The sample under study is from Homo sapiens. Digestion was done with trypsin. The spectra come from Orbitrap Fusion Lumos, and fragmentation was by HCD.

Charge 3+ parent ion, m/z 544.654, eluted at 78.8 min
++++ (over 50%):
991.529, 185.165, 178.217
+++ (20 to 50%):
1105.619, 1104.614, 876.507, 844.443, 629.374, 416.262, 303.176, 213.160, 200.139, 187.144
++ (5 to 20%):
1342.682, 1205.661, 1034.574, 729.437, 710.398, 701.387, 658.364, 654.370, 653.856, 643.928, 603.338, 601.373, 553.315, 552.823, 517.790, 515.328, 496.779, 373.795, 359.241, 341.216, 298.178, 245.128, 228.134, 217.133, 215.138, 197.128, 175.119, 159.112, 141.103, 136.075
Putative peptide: LVLTTLDFQK[GG]ALR
Confidence: 0.99
Close rivals: none
Modified residues: a diglycine remnant of ubiquitin on K10 | Chemical formula: C74H126N20O21 | Calculated mass: 1630.9406 Da | Matched intensity: 49% | Bond coverage: 10 of 12 | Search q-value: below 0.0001 | Neutral mass: 1630.940 Da | Order not shown by the fragments: L1-V2, A11-L12
Ions assigned:
175.119: y_1
185.165: a_2
187.144: int LT-CO
197.128: int LT-H2O
213.160: b_2
215.138: int LT
359.241: y_3
601.373: y_4
603.338: y_9²⁺
653.856: y_10²⁺
701.387: y_11-H2O²⁺
710.398: y_11²⁺
729.437: y_5
876.507: y_6
991.529: y_7
1104.614: y_8
1105.619: y_8 isotope
1205.661: y_9